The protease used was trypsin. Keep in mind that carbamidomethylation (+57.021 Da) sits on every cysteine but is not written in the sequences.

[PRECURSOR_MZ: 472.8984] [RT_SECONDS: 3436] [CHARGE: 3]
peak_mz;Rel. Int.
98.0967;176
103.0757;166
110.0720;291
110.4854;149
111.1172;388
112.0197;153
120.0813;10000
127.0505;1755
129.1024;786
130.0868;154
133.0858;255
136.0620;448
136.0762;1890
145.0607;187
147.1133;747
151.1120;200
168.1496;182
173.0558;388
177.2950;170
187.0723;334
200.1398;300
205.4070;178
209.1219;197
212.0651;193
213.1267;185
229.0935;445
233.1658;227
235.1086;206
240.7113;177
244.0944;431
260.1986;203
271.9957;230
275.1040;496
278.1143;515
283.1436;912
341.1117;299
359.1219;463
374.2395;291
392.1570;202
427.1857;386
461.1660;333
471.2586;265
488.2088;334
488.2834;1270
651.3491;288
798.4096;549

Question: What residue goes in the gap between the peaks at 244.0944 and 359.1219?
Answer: The gap is 115.0275, which matches aspartate (D), residue mass 115.0269.

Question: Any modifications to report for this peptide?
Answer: No reportable modification.

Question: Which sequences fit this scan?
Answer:
- GDADFIFYNNLK [secure]

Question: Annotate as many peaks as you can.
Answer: {"120.08": "immonium F", "136.08": "immonium Y", "488.28": "y4+", "129.10": "y1-H2O+", "147.11": "y1+", "798.41": "y6+", "278.11": "int(YN)", "359.12": "b4+", "229.09": "int(NN)", "244.09": "b3+", "173.06": "b2+", "187.07": "int(DA)", "341.11": "b4-H2O+", "374.24": "y3+", "651.35": "y5+", "471.26": "y4-NH3+", "260.20": "y2+", "392.16": "int(YNN)", "145.06": "a2+", "130.09": "y1-NH3+"}

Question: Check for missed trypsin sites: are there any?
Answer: There are none.

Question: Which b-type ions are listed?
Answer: b2, b3 and b4.

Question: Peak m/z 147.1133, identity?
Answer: The peak at m/z 147.1133 is y1+: the last residue (K), charge 1+.